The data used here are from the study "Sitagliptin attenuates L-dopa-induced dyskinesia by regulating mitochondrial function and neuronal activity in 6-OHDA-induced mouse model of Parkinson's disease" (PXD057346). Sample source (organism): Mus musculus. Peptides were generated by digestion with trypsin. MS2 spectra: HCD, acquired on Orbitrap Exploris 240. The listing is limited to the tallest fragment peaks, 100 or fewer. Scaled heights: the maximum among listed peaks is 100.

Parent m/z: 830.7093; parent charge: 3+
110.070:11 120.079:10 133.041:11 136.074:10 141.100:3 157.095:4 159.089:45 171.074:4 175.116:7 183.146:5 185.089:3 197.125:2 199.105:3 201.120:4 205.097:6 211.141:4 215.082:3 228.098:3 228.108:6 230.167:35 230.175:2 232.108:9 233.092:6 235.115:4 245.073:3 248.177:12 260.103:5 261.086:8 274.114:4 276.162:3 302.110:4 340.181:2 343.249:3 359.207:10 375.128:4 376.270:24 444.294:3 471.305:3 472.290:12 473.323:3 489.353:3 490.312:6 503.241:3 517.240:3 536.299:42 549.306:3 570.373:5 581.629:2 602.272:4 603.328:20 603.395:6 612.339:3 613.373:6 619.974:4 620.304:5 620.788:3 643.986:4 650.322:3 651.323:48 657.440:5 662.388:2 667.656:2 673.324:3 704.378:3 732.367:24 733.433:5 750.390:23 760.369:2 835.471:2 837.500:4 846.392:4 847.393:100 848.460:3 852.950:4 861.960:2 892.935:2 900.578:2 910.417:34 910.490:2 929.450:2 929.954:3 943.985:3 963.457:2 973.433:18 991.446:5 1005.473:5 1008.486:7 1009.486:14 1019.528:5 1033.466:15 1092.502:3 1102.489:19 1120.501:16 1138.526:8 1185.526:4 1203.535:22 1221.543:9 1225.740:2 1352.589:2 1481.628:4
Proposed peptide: (+229.16)-ELMEDWSTMEVC(+57.02)VDC(+57.02)K(+229.16) - 99%
Chemical formula: C99[13C]8H170N22[15N]2O35S4
Bonds covered: 15 of 15
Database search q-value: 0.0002
Protein match: Protein spire homolog 1 (Spire1, Q52KF3)
Species: Mus musculus
Observed mass: 2489.106 Da
Ions assigned:
mz,ion
133.04,Imm-C(cam)
159.09,Imm-W
205.10,int(TM-CO)
215.08,int(TM-H2O)
230.17,cleaved tag
232.11,int(VC(+57.02)-CO)
233.09,int(TM)
245.07,int(ED)
260.10,int(VC(+57.02))
261.09,int(ME)
274.11,int(WS)
302.11,int(DW)
359.21,b1
375.13,int(C(+57.02)VD)
376.27,y1
444.29,a2
472.29,b2
536.30,y2
603.33,b3
651.32,y3
704.38,a4
732.37,b4
750.39,y4
847.39,b5
910.42,y5
1005.47,a6
1009.49,y6
1033.47,b6
1092.50,a7
1102.49,b7-H2O
1120.50,b7
1138.53,y7
1203.54,b8-H2O
1221.54,b8
1352.59,b9
1481.63,b10